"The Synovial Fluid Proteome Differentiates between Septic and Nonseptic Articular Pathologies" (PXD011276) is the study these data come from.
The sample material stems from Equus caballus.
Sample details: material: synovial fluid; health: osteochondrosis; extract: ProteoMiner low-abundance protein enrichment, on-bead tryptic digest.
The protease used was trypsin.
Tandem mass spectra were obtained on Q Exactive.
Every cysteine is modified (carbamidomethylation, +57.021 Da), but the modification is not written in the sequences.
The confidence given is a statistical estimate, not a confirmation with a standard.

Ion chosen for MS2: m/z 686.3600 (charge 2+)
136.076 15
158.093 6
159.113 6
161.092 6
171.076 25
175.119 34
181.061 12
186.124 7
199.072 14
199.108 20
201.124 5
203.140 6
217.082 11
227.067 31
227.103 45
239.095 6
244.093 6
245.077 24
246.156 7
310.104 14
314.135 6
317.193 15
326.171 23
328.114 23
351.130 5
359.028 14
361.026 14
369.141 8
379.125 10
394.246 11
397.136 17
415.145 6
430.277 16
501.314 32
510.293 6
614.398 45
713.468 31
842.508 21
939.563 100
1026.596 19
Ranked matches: {"EDTSPEVLALAAR": 0.99}
Modified residues: none
Molecular formula: C58H98N16O22
Monoisotopic mass: 1370.7042 Da
Precursor error: +0.9 ppm
Share of listed intensity explained: 72%
Cleavages seen: 11 of 12
From protein: Nidogen 2 (NID2, F6VYL1)
Protein positions: 123-135
Species: Equus caballus
Observed mass: 1370.705 Da
Fragment ions: 158.093 (y1-17), 175.119 (y1), 199.108 (int PE-28), 217.082 (a2), 227.067 (b2-18), 227.103 (int PE), 245.077 (b2), 246.156 (y2), 314.135 (int SPE), 317.193 (y3), 326.171 (int PEV), 328.114 (b3-18), 415.145 (b4-18), 430.277 (y4), 501.314 (y5), 510.293 (int PEVLA), 614.398 (y6), 713.468 (y7), 842.508 (y8), 939.563 (y9), 1026.596 (y10)